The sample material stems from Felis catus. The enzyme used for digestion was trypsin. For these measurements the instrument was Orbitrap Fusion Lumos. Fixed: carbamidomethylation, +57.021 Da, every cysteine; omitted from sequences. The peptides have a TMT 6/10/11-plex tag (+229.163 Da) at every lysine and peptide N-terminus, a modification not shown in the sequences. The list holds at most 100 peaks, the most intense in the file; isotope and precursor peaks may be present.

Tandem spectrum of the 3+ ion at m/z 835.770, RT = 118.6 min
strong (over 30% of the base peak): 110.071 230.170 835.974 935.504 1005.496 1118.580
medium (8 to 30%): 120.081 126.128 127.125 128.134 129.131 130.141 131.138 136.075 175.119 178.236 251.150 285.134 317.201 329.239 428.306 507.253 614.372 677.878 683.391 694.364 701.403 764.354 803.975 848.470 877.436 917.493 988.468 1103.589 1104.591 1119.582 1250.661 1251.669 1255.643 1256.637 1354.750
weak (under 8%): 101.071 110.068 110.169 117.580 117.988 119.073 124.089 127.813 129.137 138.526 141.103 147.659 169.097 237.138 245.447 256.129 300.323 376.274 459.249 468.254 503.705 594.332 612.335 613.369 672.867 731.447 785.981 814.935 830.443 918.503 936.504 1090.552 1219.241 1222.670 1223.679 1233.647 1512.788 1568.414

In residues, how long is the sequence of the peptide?
A total of 21 residues.

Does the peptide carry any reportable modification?
No.

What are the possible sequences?
VVGESFSPAFHLQLQESTGSR [0.99]

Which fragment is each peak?
immonium Q = 101.071, immonium H = 110.071, immonium F = 120.081, tag reporter = 126.128, tag reporter = 127.125, tag reporter = 128.134, tag reporter = 129.131, tag reporter = 129.137, tag reporter = 130.141, tag reporter = 131.138, int PA-CO = 141.103, int PA = 169.097, y1 = 175.119, whole tag = 230.170, int HL = 251.150, int SPA = 256.129, int FH = 285.134, b1 = 329.239, b2 = 428.306, y5 = 507.253, b4 = 614.372, b5-H2O = 683.391, b11++ = 694.364, b5 = 701.403, y7 = 764.354, b13++ = 814.935, b6 = 848.470, y8 = 877.436, b7-H2O = 917.493, b7-H2O M+1 = 918.503, b7 = 935.504, b7 M+1 = 936.504, y9-NH3 = 988.468, y9 = 1005.496, b9 = 1103.589, b9 M+1 = 1104.591, y10 = 1118.580, y10 M+1 = 1119.582, a10 = 1222.670, a10 M+1 = 1223.679, b10 = 1250.661, b10 M+1 = 1251.669, y11 = 1255.643, y11 M+1 = 1256.637

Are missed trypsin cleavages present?
It has none.

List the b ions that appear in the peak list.
b1, b2, b4, b5, b6, b7, b9, b10, b11 and b13.